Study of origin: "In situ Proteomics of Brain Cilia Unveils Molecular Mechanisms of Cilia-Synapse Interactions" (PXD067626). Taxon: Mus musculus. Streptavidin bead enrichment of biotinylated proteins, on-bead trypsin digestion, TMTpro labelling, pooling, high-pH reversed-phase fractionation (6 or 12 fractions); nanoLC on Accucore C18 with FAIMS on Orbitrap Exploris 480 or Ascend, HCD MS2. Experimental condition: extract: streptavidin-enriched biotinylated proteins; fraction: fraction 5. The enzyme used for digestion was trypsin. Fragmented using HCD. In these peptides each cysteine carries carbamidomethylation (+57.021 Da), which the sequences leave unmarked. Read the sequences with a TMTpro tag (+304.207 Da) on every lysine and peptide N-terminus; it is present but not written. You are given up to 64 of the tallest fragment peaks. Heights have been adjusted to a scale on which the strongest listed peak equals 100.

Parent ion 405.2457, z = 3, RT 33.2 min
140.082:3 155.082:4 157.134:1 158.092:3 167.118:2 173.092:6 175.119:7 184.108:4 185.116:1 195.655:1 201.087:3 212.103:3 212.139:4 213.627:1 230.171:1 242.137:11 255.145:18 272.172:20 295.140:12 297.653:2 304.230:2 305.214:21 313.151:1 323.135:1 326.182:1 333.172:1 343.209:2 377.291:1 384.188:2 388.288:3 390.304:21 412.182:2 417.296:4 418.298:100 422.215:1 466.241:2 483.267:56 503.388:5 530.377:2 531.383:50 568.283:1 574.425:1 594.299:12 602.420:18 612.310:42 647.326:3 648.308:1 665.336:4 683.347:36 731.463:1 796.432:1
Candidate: LIAEGT(-h2o)APR
Confidence: 90%
Modifications: dehydration on T6
Intensity explained: 89%
Bonds covered: 8 of 8
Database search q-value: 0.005
Neutral mass: 1212.715 Da
Order not shown by the fragments: none
Annotated peaks: 155.082 (internal T(-h2o)A) | 158.092 (y(1)-17) | 173.092 (internal AE-28) | 175.119 (y(1)) | 201.087 (internal AE) | 212.103 (internal GT(-h2o)A) | 213.627 (y(4)(2+)) | 242.137 (y(5)(2+)) | 255.145 (y(2)-17) | 272.172 (y(2)) | 297.653 (y(6)-18(2+)) | 305.214 (cleaved tag) | 326.182 (y(3)-17) | 333.172 (y(7)-18(2+)) | 343.209 (y(3)) | 390.304 (a(1)) | 418.298 (b(1)) | 466.241 (y(5)-17) | 483.267 (y(5)) | 503.388 (a(2)) | 531.383 (b(2)) | 574.425 (a(3)) | 594.299 (y(6)-18) | 602.420 (b(3)) | 612.310 (y(6)) | 665.336 (y(7)-18) | 683.347 (y(7)) | 731.463 (b(4)) | 796.432 (y(8))